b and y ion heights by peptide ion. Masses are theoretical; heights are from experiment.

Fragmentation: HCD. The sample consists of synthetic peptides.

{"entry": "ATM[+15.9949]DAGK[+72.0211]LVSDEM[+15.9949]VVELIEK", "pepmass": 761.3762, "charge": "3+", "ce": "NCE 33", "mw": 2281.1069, "data": [[147.113,42,"y1+"],[173.092,14,"b2+"],[276.155,36,"y2+"],[320.127,7,"b3+"],[382.168,21,"b7++"],[389.239,30,"y3+"],[435.154,17,"b4+"],[438.710,7,"b8++"],[502.324,34,"y4+"],[506.192,33,"b5+"],[563.213,11,"b6+"],[631.366,59,"y5+"],[730.435,100,"y6+"],[763.329,68,"b7+"],[829.503,49,"y7+"],[876.413,41,"b8+"],[975.482,13,"b9+"],[976.538,11,"y8+"],[1105.581,12,"y9+"],[1220.608,20,"y10+"],[1307.640,49,"y11+"],[1406.708,9,"y12+"]]}

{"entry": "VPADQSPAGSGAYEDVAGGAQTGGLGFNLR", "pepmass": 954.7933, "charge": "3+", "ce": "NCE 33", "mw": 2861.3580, "data": [[175.119,37,"y1+"],[197.128,9,"b2+"],[288.203,18,"y2+"],[402.246,17,"y3+"],[511.251,10,"b5+"],[549.314,14,"y4+"],[598.283,22,"b6+"],[606.336,52,"y5+"],[719.420,11,"y6+"],[766.373,24,"b8+"],[776.441,24,"y7+"],[823.394,8,"b9+"],[833.463,82,"y8+"],[910.427,11,"b10+"],[934.510,70,"y9+"],[967.448,16,"b11+"],[1038.485,72,"b12+"],[1062.569,41,"y10+"],[1133.606,16,"y11+"],[1190.628,34,"y12+"],[1201.548,12,"b13+"],[1247.649,100,"y13+"],[1318.686,53,"y14+"],[1330.591,6,"b14+"],[1417.755,8,"y15+"],[1445.618,39,"b15+"],[1532.782,6,"y16+"],[1544.686,7,"b16+"]]}

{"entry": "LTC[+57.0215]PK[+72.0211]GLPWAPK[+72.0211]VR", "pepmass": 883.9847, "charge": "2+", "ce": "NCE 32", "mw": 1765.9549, "data": [[175.119,35,"y1+"],[215.139,12,"b2+"],[274.187,11,"y2+"],[463.266,6,"y7++"],[571.356,58,"y4+"],[642.393,11,"y5+"],[696.904,15,"y11++"],[776.919,2,"y12++"],[796.929,14,"b13++"],[828.473,8,"y6+"],[925.525,100,"y7+"],[1038.609,15,"y8+"],[1095.631,53,"y9+"],[1295.747,1,"y10+"],[1392.800,37,"y11+"]]}

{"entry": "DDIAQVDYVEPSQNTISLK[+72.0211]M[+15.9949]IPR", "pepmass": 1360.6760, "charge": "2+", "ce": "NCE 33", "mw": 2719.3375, "data": [[175.119,25,"y1+"],[231.061,12,"b2+"],[272.172,47,"y2+"],[344.145,100,"b3+"],[385.256,22,"y3+"],[415.182,50,"b4+"],[532.291,11,"y4+"],[543.241,31,"b5+"],[732.407,15,"y5+"],[932.523,32,"y7+"],[1572.841,59,"y13+"],[1701.884,12,"y14+"]]}

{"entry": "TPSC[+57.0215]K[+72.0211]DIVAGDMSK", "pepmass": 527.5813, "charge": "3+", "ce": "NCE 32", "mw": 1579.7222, "data": [[147.113,32,"y1+"],[199.108,10,"b2+"],[234.145,22,"y2+"],[286.140,2,"b3+"],[304.639,5,"y6++"],[354.173,13,"y7++"],[365.185,18,"y3+"],[480.212,8,"y4+"],[537.234,56,"y5+"],[608.271,100,"y6+"],[646.286,4,"b5+"],[691.818,1,"y12++"],[707.339,52,"y7+"],[740.345,1,"y13++"],[820.423,2,"y8+"],[874.398,2,"b7+"],[1044.503,1,"b9+"]]}

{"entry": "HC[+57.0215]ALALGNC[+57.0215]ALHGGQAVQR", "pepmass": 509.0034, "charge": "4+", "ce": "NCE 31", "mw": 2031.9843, "data": [[175.119,68,"y1+"],[241.613,8,"b4++"],[277.131,4,"b5++"],[298.097,22,"b2+"],[303.178,14,"y2+"],[358.196,1,"y7++"],[362.184,9,"b7++"],[369.134,25,"b3+"],[402.246,27,"y3+"],[426.725,16,"y8++"],[440.210,3,"b12+++"],[473.283,18,"y4+"],[482.218,24,"b4+"],[483.267,16,"y9++"],[494.253,10,"y14+++"],[518.786,5,"y10++"],[553.255,100,"b5+"],[591.281,13,"b11++"],[598.801,22,"y11++"],[601.342,5,"y5+"],[655.823,18,"y12++"],[658.363,8,"y6+"],[659.811,3,"b12++"],[666.339,7,"b6+"],[684.333,87,"y13++"],[723.361,6,"b7+"],[740.875,10,"y14++"],[776.394,5,"y15++"],[852.443,30,"y8+"],[868.455,8,"y17++"],[965.528,7,"y9+"],[1036.565,3,"y10+"]]}

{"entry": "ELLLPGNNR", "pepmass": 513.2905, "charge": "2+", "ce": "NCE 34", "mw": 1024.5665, "data": [[175.119,6,"y1+"],[243.134,35,"b2+"],[279.143,12,"y5++"],[289.162,1,"y2+"],[335.685,1,"y6++"],[356.218,13,"b3+"],[403.205,1,"y3+"],[460.226,5,"y4+"],[469.302,1,"b4+"],[557.279,100,"y5+"],[670.363,16,"y6+"],[783.447,15,"y7+"]]}

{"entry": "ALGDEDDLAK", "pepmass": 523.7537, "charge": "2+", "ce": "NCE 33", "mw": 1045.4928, "data": [[147.113,20,"y1+"],[185.128,19,"b2+"],[218.150,8,"y2+"],[242.150,2,"b3+"],[331.234,8,"y3+"],[357.177,1,"b4+"],[446.261,7,"y4+"],[488.235,2,"y9++"],[561.288,6,"y5+"],[690.330,12,"y6+"],[716.273,5,"b7+"],[805.357,10,"y7+"],[862.379,100,"y8+"],[975.463,2,"y9+"]]}

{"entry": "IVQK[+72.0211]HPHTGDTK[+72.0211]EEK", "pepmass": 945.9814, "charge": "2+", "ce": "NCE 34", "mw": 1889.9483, "data": [[147.113,6,"y1+"],[213.160,10,"b2+"],[276.155,13,"y2+"],[341.218,27,"b3+"],[405.198,9,"y3+"],[541.334,19,"b4+"],[558.762,3,"y9++"],[593.304,8,"b10++"],[605.314,10,"y4+"],[607.288,4,"y10++"],[678.393,25,"b5+"],[706.362,24,"y5+"],[775.446,3,"b6+"],[775.876,4,"y12++"],[808.407,6,"b13++"],[821.389,4,"y6+"],[839.905,4,"y13++"],[872.929,4,"b14++"],[878.410,10,"y7+"],[889.439,5,"y14++"],[912.505,5,"b7+"],[979.458,23,"y8+"],[1116.517,23,"y9+"],[1185.601,12,"b10+"],[1213.570,100,"y10+"],[1286.649,3,"b11+"],[1350.628,9,"y11+"],[1486.765,3,"b12+"],[1550.745,7,"y12+"],[1615.807,3,"b13+"]]}

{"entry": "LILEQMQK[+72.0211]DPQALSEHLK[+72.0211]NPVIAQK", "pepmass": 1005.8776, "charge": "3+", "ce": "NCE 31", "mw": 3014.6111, "data": [[147.113,29,"y1+"],[227.175,66,"b2+"],[275.171,13,"y2+"],[340.259,14,"b3+"],[346.208,33,"y3+"],[459.293,21,"y4+"],[469.302,31,"b4+"],[597.361,9,"b5+"],[610.362,8,"y10++"],[655.414,19,"y6+"],[718.399,21,"y12++"],[728.401,14,"b6+"],[769.457,12,"y7+"],[774.941,20,"y13++"],[810.459,9,"y14++"],[856.460,12,"b7+"],[874.489,10,"y15++"],[898.959,25,"b15++"],[923.015,100,"y16++"],[969.573,13,"y8+"],[980.529,66,"y17++"],[1056.576,6,"b8+"],[1080.587,28,"y18++"],[1082.657,3,"y9+"],[1144.616,24,"y19++"],[1181.110,1,"b19++"],[1210.136,48,"y20++"],[1229.636,2,"b20++"],[1274.165,17,"y21++"],[1338.687,7,"y22++"],[1348.758,2,"y11+"],[1396.714,15,"b11+"],[1435.790,7,"y12+"],[1467.751,7,"b12+"],[1548.874,2,"y13+"],[1845.023,6,"y16+"]]}

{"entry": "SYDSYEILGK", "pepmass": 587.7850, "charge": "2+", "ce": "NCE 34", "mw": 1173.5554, "data": [[147.113,40,"y1+"],[204.134,67,"y2+"],[251.103,67,"b2+"],[317.218,83,"y3+"],[366.130,36,"b3+"],[430.302,29,"y4+"],[559.345,18,"y5+"],[722.408,24,"y6+"],[809.440,47,"y7+"],[924.467,100,"y8+"]]}

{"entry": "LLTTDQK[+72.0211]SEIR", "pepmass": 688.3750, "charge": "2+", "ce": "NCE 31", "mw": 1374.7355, "data": [[175.119,50,"y1+"],[227.175,60,"b2+"],[288.203,27,"y2+"],[328.223,13,"b3+"],[352.701,1,"y5++"],[416.730,1,"y6++"],[417.246,11,"y3+"],[474.243,6,"y7++"],[504.278,41,"y4+"],[524.767,8,"y8++"],[544.777,4,"b9++"],[575.291,10,"y9++"],[601.319,1,"b10++"],[631.833,1,"y10++"],[704.394,32,"y5+"],[832.452,33,"y6+"],[872.472,2,"b7+"],[947.479,53,"y7+"],[959.504,1,"b8+"],[1048.527,46,"y8+"],[1088.547,1,"b9+"],[1149.575,100,"y9+"],[1262.659,11,"y10+"]]}

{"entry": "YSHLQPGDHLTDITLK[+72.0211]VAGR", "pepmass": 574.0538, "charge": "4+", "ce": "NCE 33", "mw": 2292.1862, "data": [[175.119,17,"y1+"],[201.627,3,"y4++"],[232.140,14,"y2+"],[301.685,11,"y5++"],[303.178,58,"y3+"],[358.227,5,"y6++"],[388.162,21,"b3+"],[402.246,100,"y4+"],[455.546,1,"b12+++"],[501.246,14,"b4+"],[518.236,9,"b9++"],[526.923,1,"b14+++"],[573.330,14,"y10++"],[574.778,9,"b10++"],[602.362,77,"y5+"],[625.302,10,"b11++"],[629.304,29,"b5+"],[664.346,1,"b17+++"],[682.815,69,"b12++"],[715.446,26,"y6+"],[726.357,5,"b6+"],[739.357,16,"b13++"],[789.881,14,"b14++"],[816.494,3,"y7+"],[846.423,6,"b15++"],[898.405,5,"b8+"],[946.481,2,"b16++"],[1035.464,5,"b9+"],[1148.548,4,"b10+"],[1249.596,2,"b11+"],[1364.623,3,"b12+"],[1477.707,2,"b13+"]]}